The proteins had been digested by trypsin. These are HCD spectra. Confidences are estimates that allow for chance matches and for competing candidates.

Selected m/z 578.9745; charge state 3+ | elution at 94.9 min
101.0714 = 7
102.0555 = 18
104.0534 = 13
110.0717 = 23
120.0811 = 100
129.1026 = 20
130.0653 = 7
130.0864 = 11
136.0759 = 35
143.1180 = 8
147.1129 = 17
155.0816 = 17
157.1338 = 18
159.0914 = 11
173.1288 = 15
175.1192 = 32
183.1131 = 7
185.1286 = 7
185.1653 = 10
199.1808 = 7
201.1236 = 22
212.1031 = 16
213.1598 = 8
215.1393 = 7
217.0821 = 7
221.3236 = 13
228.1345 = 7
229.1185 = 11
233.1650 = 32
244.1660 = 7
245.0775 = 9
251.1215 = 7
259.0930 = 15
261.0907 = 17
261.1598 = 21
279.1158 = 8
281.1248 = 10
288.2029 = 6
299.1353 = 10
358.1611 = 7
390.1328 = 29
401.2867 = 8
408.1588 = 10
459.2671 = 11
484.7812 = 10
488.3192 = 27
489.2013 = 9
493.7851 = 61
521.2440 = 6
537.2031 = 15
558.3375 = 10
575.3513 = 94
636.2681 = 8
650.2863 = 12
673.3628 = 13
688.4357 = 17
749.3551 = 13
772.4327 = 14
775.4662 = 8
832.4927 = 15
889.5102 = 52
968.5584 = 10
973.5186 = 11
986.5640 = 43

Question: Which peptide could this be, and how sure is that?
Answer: IFMEEVPGGSLSSLLR - confident

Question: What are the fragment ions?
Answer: 175.1192 = y1; 288.2029 = y2; 401.2867 = y3; 488.3192 = y4; 575.3513 = y5; 688.4357 = y6; 775.4662 = y7; 832.4927 = y8; 889.5102 = y9; 986.5640 = y10; 493.7851 = y10^2; 261.1598 = b2; 521.2440 = b4; 650.2863 = b5; 749.3551 = b6; 968.5584 = y10-H2O; 484.7812 = y10-H2O^2; 233.1650 = a2; 155.0816 = internal PG; 173.1288 = internal SL-CO; 183.1131 = internal SL-H2O; 201.1236 = internal SL; 212.1031 = internal PGG; 229.1185 = internal EV; 251.1215 = internal FM-CO; 259.0930 = internal EE; 261.0907 = internal ME; 279.1158 = internal FM; 299.1353 = internal PGGS; 358.1611 = internal EEV; 390.1328 = internal MEE; 408.1588 = internal FME; 489.2013 = internal MEEV; 537.2031 = internal FMEE; 102.0555 = immonium E; 104.0534 = immonium M; 120.0811 = immonium F

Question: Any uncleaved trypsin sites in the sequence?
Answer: None present.

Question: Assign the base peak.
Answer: Peak at m/z 120.0811, assigned immonium F: the immonium ion of phenylalanine.